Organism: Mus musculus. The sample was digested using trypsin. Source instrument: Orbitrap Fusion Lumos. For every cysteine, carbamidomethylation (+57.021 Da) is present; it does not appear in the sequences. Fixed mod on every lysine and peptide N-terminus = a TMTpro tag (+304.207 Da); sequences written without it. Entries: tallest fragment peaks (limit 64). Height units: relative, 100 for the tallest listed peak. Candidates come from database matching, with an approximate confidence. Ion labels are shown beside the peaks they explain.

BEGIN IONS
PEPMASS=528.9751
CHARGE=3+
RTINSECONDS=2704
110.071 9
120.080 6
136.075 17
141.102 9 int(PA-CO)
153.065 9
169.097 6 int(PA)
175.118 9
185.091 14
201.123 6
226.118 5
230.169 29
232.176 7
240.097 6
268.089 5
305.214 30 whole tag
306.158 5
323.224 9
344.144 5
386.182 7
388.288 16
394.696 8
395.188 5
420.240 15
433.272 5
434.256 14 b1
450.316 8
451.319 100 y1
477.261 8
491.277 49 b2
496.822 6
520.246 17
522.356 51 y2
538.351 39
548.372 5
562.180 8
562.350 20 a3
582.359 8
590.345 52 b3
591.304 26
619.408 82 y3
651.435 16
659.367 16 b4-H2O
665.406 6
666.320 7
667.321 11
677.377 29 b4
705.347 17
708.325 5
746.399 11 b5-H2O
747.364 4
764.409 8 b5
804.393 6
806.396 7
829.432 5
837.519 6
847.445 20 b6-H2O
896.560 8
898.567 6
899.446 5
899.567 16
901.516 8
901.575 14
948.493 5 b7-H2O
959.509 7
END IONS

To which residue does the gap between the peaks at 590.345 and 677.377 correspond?
Peak-to-peak difference 87.032; matches serine (S), residue mass 87.032.

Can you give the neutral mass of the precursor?
1583.903 Da, which is the difference m/z − 1.00728 multiplied by 3.

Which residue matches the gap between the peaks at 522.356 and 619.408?
Subtraction gives 97.052, which matches the residue mass of proline (P) (97.053).

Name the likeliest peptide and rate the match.
EGVSSTTPAK (0.99)
Probable second peptide in the scan: DGNNTQLSK, 3+, precursor 528.97. Ions: b2 477.261, y2 538.351, b3 591.304, y3 651.435, b4 705.347, b5 806.396